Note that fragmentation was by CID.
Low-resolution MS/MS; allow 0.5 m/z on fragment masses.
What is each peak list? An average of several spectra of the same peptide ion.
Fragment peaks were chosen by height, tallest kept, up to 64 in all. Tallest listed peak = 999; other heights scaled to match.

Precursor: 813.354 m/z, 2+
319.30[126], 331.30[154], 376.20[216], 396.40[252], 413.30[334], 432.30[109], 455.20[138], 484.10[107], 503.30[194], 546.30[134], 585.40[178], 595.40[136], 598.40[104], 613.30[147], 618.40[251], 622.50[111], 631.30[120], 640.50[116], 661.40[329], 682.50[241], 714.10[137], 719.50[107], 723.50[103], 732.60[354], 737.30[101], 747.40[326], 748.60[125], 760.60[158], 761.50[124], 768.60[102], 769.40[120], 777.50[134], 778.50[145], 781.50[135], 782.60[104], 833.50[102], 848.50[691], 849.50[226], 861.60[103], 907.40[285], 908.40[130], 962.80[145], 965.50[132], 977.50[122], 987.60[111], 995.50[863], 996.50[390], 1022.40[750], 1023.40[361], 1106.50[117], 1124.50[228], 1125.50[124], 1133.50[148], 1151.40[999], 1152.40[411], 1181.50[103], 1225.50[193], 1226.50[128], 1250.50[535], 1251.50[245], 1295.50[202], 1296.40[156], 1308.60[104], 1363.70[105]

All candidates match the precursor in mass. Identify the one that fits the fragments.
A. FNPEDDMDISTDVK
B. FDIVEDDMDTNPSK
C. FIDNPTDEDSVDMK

The answer is FDIVEDDMDTNPSK, option B. Ion matches (b and y): 6 for A, 15 for B and 2 for C.

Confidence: 0.99
Peak identities: 331.30 [y3], 546.30 [y5], 661.40 [y6], 907.40 [y8], 1022.40 [y9], 1151.40 [y10], 1250.50 [y11], 1363.70 [y12], 682.50 [y12^2+], 376.20 [b3], 965.50 [b8], 1181.50 [b10], 1295.50 [b11], 908.40 [y8 iso1], 1023.40 [y9 iso1], 1152.40 [y10 iso1], 1251.50 [y11 iso1], 1296.40 [b11 iso1]